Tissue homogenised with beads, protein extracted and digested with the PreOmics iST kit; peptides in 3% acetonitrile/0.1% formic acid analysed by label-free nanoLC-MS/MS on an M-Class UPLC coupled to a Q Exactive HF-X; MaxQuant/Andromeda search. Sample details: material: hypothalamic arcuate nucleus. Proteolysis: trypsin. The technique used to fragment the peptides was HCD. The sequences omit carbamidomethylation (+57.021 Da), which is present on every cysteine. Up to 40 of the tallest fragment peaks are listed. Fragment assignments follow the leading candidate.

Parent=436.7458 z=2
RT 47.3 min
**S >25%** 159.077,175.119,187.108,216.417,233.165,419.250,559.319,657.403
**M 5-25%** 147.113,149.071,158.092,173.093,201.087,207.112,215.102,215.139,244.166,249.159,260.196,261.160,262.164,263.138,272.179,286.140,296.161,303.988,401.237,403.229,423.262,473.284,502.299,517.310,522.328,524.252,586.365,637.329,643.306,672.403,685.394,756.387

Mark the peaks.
{"y1": 175.119, "y3": 403.229, "y4": 502.299, "y5": 559.319, "y6": 672.403, "b2": 201.087, "y1-NH3": 158.092, "b3-H2O": 296.161, "a2": 173.093}

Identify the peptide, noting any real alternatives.
EALGVLDR
Confidence: 0.99
Next best: none in contention

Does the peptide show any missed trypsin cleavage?
Missed cleavages: none.

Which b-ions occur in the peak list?
b2.

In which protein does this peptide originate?
Small ribosomal subunit protein mS27 (MRPS27, Q32PI8), residues 278 to 285.

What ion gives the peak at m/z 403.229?
At m/z 403.229 the ion is y3, which denotes the last 3 residues (LDR), charge 1+.